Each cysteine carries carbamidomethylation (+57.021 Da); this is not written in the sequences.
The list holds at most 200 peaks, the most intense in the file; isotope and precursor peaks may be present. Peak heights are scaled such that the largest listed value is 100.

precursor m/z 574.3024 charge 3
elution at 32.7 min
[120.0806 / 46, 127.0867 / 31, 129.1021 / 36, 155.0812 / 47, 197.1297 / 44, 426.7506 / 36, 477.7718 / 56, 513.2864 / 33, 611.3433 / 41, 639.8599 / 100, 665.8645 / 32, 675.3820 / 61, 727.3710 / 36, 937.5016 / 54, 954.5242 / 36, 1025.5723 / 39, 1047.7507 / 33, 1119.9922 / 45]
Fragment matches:
* 954.5242 = y_8
* 477.7718 = y_8^2
* 1025.5723 = y_9
* 513.2864 = y_9^2
* 611.3433 = y_11^2
* 639.8599 = y_12^2
* 675.3820 = y_13^2
* 727.3710 = y_6-NH3
* 937.5016 = y_8-NH3
* 127.0867 = internal-GP-CO
* 155.0812 = internal-GP
* 197.1297 = internal-PV
Candidate peptides:
- GDAGAAGPVAPLCPGRVR, high, 90%
Theoretical neutral mass: 1719.8839 Da
Intensity explained: 72%
Source protein: Alpha-2-HS-glycoprotein (Ahsg, P24090)
Observed mass: 1719.885 Da
Termini: one end was not made by the enzyme

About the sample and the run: The sample originates from Rattus rattus. Sample conditions: material: limb bone; extract: acid-insoluble guanidine hydrochloride extract. Proteolysis was carried out with trypsin. Which instrument? Q Exactive HF.